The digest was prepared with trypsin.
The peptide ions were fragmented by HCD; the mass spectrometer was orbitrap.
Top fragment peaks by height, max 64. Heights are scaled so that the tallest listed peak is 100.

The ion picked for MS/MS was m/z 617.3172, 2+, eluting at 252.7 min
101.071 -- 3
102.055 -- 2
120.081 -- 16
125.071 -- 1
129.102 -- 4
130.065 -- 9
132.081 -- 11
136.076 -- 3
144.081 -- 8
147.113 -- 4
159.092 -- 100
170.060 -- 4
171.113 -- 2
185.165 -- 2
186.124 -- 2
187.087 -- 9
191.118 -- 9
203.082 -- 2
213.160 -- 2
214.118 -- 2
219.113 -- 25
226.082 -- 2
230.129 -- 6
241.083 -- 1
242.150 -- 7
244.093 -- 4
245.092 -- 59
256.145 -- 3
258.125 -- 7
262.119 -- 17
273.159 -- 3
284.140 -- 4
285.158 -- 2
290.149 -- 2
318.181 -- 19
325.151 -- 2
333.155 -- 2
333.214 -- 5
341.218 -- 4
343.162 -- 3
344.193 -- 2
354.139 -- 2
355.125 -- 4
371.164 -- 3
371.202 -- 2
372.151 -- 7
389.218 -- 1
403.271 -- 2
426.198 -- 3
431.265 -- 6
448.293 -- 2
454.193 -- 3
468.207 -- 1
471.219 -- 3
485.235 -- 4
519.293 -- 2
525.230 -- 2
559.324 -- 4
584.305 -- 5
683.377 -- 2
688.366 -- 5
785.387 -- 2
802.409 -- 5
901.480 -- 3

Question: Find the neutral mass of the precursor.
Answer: Take the m/z, subtract 1.00728, multiply what remains by 2, and you get 1232.620 Da.

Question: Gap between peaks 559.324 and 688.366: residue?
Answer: The residue matching the gap of 129.042 is glutamate (E), residue mass 129.043.

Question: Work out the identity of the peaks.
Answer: 262.119 = y2; 333.155 = y3; 219.113 = b2; 318.181 = b3; 431.265 = b4; 559.324 = b5; 688.366 = b6; 802.409 = b7; 901.480 = b8; 785.387 = b7-NH3; 191.118 = a2; 403.271 = a4; 171.113 = internal AV; 185.165 = internal VL-CO; 186.124 = internal NV-CO; 213.160 = internal VL; 214.118 = internal NV; 226.082 = internal EN-H2O; 230.129 = internal AW-CO; 242.150 = internal LQ; 244.093 = internal EN; 258.125 = internal AW; 285.158 = internal NVA; 325.151 = internal ENV-H2O; 341.218 = internal VLQ; 343.162 = internal ENV; 354.139 = internal QEN-H2O; 372.151 = internal QEN; 471.219 = internal QENV; 485.235 = internal LQEN; 101.071 = immonium Q; 102.055 = immonium E; 120.081 = immonium F; 159.092 = immonium W

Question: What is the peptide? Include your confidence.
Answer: FAVLQENVAWG (very strong, 99%)